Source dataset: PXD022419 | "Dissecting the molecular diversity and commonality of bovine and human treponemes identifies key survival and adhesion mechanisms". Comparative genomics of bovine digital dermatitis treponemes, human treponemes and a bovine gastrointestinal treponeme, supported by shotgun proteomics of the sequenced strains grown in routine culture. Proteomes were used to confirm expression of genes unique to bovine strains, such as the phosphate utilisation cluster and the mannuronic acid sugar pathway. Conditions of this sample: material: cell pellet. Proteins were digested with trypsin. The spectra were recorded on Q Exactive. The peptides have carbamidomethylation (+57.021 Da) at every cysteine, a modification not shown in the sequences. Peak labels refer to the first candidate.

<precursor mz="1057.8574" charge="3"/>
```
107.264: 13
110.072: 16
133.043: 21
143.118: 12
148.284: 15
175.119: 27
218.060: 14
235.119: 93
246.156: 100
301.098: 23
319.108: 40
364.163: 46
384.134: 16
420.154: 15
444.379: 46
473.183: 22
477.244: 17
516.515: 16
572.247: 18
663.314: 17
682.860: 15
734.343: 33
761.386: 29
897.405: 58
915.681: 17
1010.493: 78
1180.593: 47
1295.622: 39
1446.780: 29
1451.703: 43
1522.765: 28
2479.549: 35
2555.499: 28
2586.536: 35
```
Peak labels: [(175.12, "y1"), (246.16, "y2"), (734.34, "y6"), (897.41, "y7"), (1010.49, "y8"), (1180.59, "y10"), (1295.62, "y11"), (1451.70, "y13"), (1522.77, "y14"), (218.06, "b2"), (319.11, "b3"), (420.15, "b4"), (301.10, "b3-H2O"), (473.18, "b5-H2O"), (572.25, "b6-H2O"), (133.04, "a1"), (235.12, "int PH"), (364.16, "int PHE"), (477.24, "int PHEI"), (110.07, "imm H")]
Plausible peptides:
* CGTTAVIADPHEIANVAGVDGILYMLEDAR [90%]
PTMs: only the fixed ones; Precursor error: +4.0 ppm; Intensity explained: 71%; Bonds covered: 12 of 29; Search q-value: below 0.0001; Protein: Adenine deaminase (ade, A0AA87TF08); Location: 92-121; Precursor neutral mass: 3170.550 Da; Residues whose order the peaks leave open: C1-G2, A5-V16, G18-V19, G21-I22, M25-D28